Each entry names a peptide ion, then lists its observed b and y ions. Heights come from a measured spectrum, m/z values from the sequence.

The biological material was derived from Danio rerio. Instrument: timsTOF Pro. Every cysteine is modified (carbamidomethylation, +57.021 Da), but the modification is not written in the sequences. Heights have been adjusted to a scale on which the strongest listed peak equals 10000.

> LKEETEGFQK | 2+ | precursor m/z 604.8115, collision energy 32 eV
* 242.186	4167 b2
* 275.171	7002 y2
* 371.229	8833 b3
* 422.240	8169 y3
* 479.261	6499 y4
* 500.271	4500 b4
* 608.304	3833 y5
* 709.352	2167 y6
* 730.362	1666 b6
* 838.394	4167 y7
* 934.452	1500 b8
* 967.437	10000 y8
* 1095.532	3667 y9

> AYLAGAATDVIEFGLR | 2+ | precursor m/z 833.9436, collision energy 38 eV
* 235.108	5938 b2
* 288.203	499 y2
* 345.224	2805 y3
* 348.192	10000 b3
* 419.229	718 b4
* 476.250	2185 b5
* 492.293	5459 y4
* 547.287	4871 b6
* 618.325	699 b7
* 621.336	1687 y5
* 719.372	1128 b8
* 734.420	2235 y6
* 833.488	1956 y7
* 834.399	419 b9
* 933.468	110 b10
* 948.515	1248 y8
* 1046.552	459 b11
* 1049.563	6748 y9
* 1120.600	888 y10
* 1175.594	200 b12
* 1191.637	3003 y11
* 1248.658	529 y12
* 1319.695	1267 y13
* 1322.663	180 b13
* 1432.779	519 y14

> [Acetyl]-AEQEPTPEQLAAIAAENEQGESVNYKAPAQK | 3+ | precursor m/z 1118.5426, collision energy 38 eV
* 371.156	1852 b3
* 443.261	5186 y4
* 500.199	10000 b4
* 597.251	3889 b5
* 698.299	4443 b6
* 967.466	6113 y18++
* 1052.453	2037 b9
* 1328.664	2037 y25++
* 1427.714	7964 y27++

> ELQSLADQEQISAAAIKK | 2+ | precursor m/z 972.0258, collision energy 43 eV
* 371.193	4048 b3
* 458.225	1071 b4
* 459.329	9404 y4
* 530.366	1428 y5
* 571.309	4167 b5
* 601.403	2976 y6
* 642.346	10000 b6
* 688.435	2976 y7
* 801.519	7979 y8
* 885.431	3572 b8
* 1058.620	2976 y10
* 1301.706	1071 y12

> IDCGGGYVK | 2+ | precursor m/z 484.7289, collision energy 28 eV
* 229.118	1284 b2
* 246.181	1254 y2
* 389.149	627 b3
* 409.245	1194 y3
* 446.170	1134 b4
* 466.266	3374 y4
* 503.192	776 b5
* 523.287	3523 y5
* 560.213	776 b6
* 580.309	328 y6
* 723.277	269 b7
* 740.340	10000 y7
* 822.345	657 b8
* 855.367	8149 y8

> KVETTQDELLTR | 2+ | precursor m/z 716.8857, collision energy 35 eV
* 228.171	1582 b2
* 276.167	5254 y2
* 357.213	3987 b3
* 389.251	1582 y3
* 458.261	2974 b4
* 502.335	1582 y4
* 559.309	2722 b5
* 631.377	4050 y5
* 687.367	1393 b6
* 746.404	3291 y6
* 802.394	6138 b7
* 874.463	5000 y7
* 931.437	2025 b8
* 975.511	6201 y8
* 1044.521	2595 b9
* 1076.558	2025 y9
* 1205.601	10000 y10
* 1304.669	4746 y11

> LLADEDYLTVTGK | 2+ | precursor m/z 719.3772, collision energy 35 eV
* 204.134	5894 y2
* 227.175	6792 b2
* 298.213	6118 b3
* 305.182	3059 y3
* 404.250	3955 y4
* 413.239	2910 b4
* 505.298	10000 y5
* 542.282	3208 b5
* 618.382	4402 y6
* 657.309	2761 b6
* 781.445	6792 y7
* 820.372	1865 b7
* 896.472	4402 y8
* 933.456	1940 b8
* 1025.515	2986 y9
* 1034.504	970 b9
* 1133.573	671 b10
* 1140.542	3284 y10
* 1211.579	1642 y11
* 1234.620	671 b11
* 1324.663	3879 y12

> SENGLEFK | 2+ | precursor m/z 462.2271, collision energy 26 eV
* 217.082	1410 b2
* 294.181	10000 y2
* 331.125	2214 b3
* 388.146	2686 b4
* 423.224	5103 y3
* 536.308	2751 y4
* 593.329	7852 y5
* 630.273	2080 b6
* 707.372	9126 y6
* 836.415	3289 y7

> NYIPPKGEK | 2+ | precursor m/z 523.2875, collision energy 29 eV
* 276.155	638 y2
* 278.114	766 b2
* 333.177	234 y3
* 391.198	2766 b3
* 461.272	830 y4
* 488.250	425 b4
* 558.325	1638 y5
* 655.377	10000 y6
* 768.461	1149 y7
* 931.525	298 y8

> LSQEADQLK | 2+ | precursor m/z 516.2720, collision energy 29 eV
* 260.197	10000 y2
* 388.255	1000 y3
* 458.225	2500 b4
* 503.282	2700 y4
* 529.262	1100 b5
* 574.320	5698 y5
* 703.362	4800 y6
* 772.347	5400 b7
* 831.421	4700 y7
* 918.453	1200 y8

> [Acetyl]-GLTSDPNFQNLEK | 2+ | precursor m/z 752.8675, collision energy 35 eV
* 213.123	7314 b2
* 276.155	1879 y2
* 314.171	10000 b3
* 389.239	2820 y3
* 401.203	806 b4
* 503.282	1410 y4
* 516.230	604 b5
* 613.283	604 b6
* 631.341	4429 y5
* 778.409	1744 y6
* 892.452	2686 y7
* 989.505	4026 y8
* 1002.453	604 b9
* 1104.532	2483 y9
* 1116.496	604 b10
* 1191.564	1812 y10

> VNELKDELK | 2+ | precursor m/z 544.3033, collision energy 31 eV
* 214.119	3333 b2
* 260.197	3005 y2
* 343.161	2681 b3
* 389.239	3137 y3
* 456.245	3203 b4
* 504.266	9805 y4
* 632.361	10000 y5
* 699.367	2615 b6
* 745.445	6992 y6
* 828.410	4380 b7
* 874.488	5034 y7
* 941.494	719 b8
* 988.531	2876 y8

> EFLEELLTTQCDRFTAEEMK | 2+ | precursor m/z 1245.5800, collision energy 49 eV
* 277.118	3977 b2
* 278.153	6704 y2
* 390.202	2273 b3
* 407.196	1023 y3
* 536.238	3977 y4
* 607.276	5566 y5
* 648.288	2500 b5
* 761.372	10000 b6
* 874.456	3181 b7

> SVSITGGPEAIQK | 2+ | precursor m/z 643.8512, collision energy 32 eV
* 274.140	8931 b3
* 275.171	6431 y2
* 387.224	8750 b4
* 388.255	6431 y3
* 459.293	3394 y4
* 488.271	4106 b5
* 545.293	2322 b6
* 685.388	6431 y6
* 742.409	4465 y7
* 799.431	10000 y8
* 899.447	7319 b10
* 900.479	7144 y9
* 1013.563	5713 y10
* 1100.595	1608 y11